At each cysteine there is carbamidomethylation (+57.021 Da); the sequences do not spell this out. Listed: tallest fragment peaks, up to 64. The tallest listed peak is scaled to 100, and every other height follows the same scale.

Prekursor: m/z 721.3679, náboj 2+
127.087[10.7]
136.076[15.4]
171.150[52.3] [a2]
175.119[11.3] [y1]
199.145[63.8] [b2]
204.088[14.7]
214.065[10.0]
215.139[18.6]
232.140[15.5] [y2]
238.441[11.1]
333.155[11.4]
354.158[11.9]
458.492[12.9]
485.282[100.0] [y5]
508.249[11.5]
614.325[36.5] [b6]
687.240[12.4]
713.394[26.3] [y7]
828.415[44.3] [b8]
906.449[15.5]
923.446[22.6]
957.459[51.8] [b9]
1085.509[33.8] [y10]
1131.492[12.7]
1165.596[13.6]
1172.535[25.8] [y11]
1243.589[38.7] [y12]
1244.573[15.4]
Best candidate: VVASQEDVEPGVGR
Assignment confidence: 0.99
Formula: C60H100N18O23
Calculated monoisotopic mass: 1440.7209 Da
Error: +0.3 ppm
Precursor neutral mass: 1440.721 Da
Order not fixed by the main ion series: Q5-E6, P10-V12

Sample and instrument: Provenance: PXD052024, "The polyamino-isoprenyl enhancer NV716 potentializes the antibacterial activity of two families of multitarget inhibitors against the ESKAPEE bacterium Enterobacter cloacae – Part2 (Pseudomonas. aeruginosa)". The sample was obtained from Pseudomonas aeruginosa BWHPSA046. Sample details: strain: PAO1; material: total cell lysate; extract: streptavidin enrichment of desthiobiotin-clicked proteins. Protease used: trypsin. Which instrument? Q Exactive Plus. Note that fragments of known charge are reported as if singly charged.